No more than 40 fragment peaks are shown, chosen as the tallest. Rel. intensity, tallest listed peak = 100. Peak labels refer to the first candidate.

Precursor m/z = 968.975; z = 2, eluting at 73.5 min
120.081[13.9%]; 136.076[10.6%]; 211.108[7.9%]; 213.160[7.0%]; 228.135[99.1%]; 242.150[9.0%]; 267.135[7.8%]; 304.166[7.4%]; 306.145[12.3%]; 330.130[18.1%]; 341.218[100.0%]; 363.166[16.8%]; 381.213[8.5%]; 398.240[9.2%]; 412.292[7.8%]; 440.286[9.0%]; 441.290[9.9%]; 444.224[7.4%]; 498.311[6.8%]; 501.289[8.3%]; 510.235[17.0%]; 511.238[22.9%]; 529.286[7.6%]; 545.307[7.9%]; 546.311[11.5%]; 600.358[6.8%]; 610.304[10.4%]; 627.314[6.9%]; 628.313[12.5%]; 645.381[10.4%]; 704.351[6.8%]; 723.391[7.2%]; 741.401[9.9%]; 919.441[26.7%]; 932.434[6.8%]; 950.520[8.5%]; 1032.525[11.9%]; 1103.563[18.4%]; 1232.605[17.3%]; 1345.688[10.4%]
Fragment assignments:
y6 704.351
y8 +SQ 919.441
y9 +I 1032.525
y10 +A 1103.563
y11 +E 1232.605
y12 +L 1345.688
b3 +VDD 330.130
Imm-Y 136.076
Peptide: VDDVYLEAISQAMNNVR (fairly confident)
PTMs: none; Molecular formula: C82H133N23O29S; Share of listed intensity explained: 20%; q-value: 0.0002; Protein match: Histidinol dehydrogenase (hisD, A0A857DL73); Location: 76-92

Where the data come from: organism=Dehalobacter restrictus. The sample was digested using trypsin. Recorded with HCD fragmentation (instrument: Orbitrap Exploris 480).